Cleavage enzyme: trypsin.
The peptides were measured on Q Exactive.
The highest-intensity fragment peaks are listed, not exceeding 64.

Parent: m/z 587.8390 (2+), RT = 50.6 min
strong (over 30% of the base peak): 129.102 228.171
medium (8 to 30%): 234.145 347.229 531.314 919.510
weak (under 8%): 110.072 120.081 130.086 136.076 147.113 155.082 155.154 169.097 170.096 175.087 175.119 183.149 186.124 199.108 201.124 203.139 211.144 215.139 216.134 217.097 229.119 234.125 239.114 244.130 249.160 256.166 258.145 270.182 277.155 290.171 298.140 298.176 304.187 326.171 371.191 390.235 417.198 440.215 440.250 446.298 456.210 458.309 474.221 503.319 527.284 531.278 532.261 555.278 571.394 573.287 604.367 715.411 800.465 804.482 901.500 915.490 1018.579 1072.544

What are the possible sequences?
[+57.0215]-VVDSLTGVLSK, 85%

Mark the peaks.
ion	m/z
y(1)	147.11
y(2)	234.15
y(3)	347.23
y(4)	446.30
y(5)	503.32
y(6)	604.37
y(8)	804.48
y(9)	919.51
y(10)	1018.58
b(2)	256.17
b(3)	371.19
y(1)-NH3	130.09
y(2)-H2O	216.13
y(9)-H2O	901.50
b(4)-H2O	440.22
a(1)	129.10
a(2)	228.17
internal SL	201.12
internal LT	215.14
internal TGV	258.15
internal GVL	270.18
internal DSLT	417.20

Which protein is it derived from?
BPI fold containing family A member 2 (BPIFA2, F7DU87), residues 196 to 206 (shared; other genes: 1).

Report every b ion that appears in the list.
b2 and b3.

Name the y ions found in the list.
y1, y2, y3, y4, y5, y6, y8, y9 and y10.

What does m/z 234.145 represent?
m/z 234.145, ion y(2), the last 2 residues (SK), charge 1+.